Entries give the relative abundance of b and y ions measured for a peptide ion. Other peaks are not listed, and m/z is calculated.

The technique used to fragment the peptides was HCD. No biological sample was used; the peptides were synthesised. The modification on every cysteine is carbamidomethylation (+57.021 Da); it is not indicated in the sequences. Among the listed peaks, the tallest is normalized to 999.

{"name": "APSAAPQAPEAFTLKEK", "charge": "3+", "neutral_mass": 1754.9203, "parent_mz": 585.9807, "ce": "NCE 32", "x": [147.113, 169.097, 256.129, 327.166, 398.203, 495.256, 531.795, 567.314, 618.382, 631.343, 679.869, 694.352, 836.488, 1062.583], "relInt": [612, 587, 426, 350, 164, 142, 999, 200, 204, 187, 295, 182, 251, 532], "label": ["y1", "b2", "b3", "b4", "b5", "b6", "y9++", "y10++", "y5", "y11++", "y12++", "b8", "y7", "y9"]}

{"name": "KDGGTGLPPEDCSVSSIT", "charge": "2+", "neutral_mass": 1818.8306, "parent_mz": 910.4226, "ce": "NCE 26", "x": [233.150, 244.129, 320.182, 407.214, 459.220, 516.241, 593.314, 614.269, 629.325, 657.785, 707.319, 726.378, 750.835, 794.351, 850.893, 952.473, 1067.500, 1094.467, 1191.520, 1227.531, 1314.563, 1413.631], "relInt": [62, 29, 15, 27, 24, 20, 42, 19, 999, 50, 71, 44, 43, 75, 42, 41, 25, 24, 442, 24, 20, 43], "label": ["y2", "b2", "y3", "y4", "b5", "b6", "y6", "b12++", "b7", "b13++", "b14++", "b8", "b15++", "b16++", "b17++", "b10", "b11", "y10", "y11", "b12", "b13", "b14"]}

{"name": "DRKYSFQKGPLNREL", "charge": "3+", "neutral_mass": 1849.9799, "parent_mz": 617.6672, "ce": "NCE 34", "x": [132.102, 272.135, 371.216, 399.201, 399.727, 400.230, 417.246, 463.230, 463.775, 527.277, 531.289, 555.788, 563.294, 604.315, 644.373, 650.326, 660.857, 717.878, 726.386, 741.425, 797.394, 798.447, 925.453, 926.542, 1053.548], "relInt": [96, 47, 103, 30, 13, 57, 36, 40, 85, 137, 167, 157, 31, 19, 126, 70, 23, 19, 15, 467, 116, 999, 175, 187, 47], "label": ["y1", "b2", "y6++", "b6++", "y7++", "b3", "y3", "b7++", "y8++", "b8++", "y4", "b9++", "b4", "b10++", "y5", "b5", "b11++", "b12++", "y12++", "y6", "b6", "y7", "b7", "y8", "b8"]}

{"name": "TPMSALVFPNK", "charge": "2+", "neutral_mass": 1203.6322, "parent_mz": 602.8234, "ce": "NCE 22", "x": [147.113, 199.108, 261.156, 330.148, 358.208, 359.218, 417.180, 488.217, 503.773, 505.277, 552.299, 601.301, 604.345, 700.370, 717.429, 788.466, 875.499, 1006.539, 1103.592], "relInt": [164, 278, 66, 144, 685, 91, 229, 165, 202, 723, 999, 310, 424, 469, 440, 354, 579, 485, 44], "label": ["y1", "b2", "y2", "b3", "y3", "y6++", "b4", "b5", "y9++", "y4", "y10++", "b6", "y5", "b7", "y6", "y7", "y8", "y9", "y10"]}

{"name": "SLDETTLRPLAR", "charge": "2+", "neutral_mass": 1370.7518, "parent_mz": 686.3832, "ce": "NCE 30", "x": [175.119, 201.123, 316.150, 445.193, 456.293, 464.290, 528.812, 586.325, 642.867, 916.473, 1197.647], "relInt": [330, 97, 110, 24, 272, 285, 999, 100, 20, 128, 198], "label": ["y1", "b2", "b3", "b4", "y4", "y8++", "y9++", "y10++", "y11++", "b8", "b11"]}